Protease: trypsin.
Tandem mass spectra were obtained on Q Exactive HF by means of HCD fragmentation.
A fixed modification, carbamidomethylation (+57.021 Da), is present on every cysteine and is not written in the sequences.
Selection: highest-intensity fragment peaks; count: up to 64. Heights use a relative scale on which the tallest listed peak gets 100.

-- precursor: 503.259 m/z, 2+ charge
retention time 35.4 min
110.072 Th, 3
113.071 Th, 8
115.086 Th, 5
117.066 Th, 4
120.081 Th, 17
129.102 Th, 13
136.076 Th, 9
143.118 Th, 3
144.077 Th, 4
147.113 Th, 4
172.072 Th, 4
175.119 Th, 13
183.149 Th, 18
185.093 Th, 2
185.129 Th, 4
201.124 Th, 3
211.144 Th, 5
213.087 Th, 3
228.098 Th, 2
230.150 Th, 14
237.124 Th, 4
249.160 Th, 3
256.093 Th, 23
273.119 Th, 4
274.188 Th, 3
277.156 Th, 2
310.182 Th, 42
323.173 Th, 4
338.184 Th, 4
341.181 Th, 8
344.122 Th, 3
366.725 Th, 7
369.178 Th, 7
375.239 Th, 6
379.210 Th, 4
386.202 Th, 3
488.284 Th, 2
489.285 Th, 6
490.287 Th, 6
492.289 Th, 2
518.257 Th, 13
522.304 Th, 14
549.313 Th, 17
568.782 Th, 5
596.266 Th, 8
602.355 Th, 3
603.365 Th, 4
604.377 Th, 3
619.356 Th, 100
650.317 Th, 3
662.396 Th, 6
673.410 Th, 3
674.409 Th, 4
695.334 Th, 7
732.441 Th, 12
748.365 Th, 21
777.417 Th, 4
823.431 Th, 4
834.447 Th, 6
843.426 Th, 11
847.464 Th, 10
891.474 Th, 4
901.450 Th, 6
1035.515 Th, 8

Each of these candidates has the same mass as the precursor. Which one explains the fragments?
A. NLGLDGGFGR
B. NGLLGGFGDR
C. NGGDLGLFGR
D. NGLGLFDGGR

Candidate C, NGGDLGLFGR.

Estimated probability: 0.99
Interpreted peaks: y1+ +R at 175.119, y3+ +FG at 379.210, y4+ +L at 492.289, y5+ +G at 549.313, y6+ +L at 662.396, y7+ +D at 777.417, y8+ +G at 834.447, y9+ +G at 891.474, b2+ +NG at 172.072, b4+ +GD at 344.122, a2+ at 144.077, Imm-F at 120.081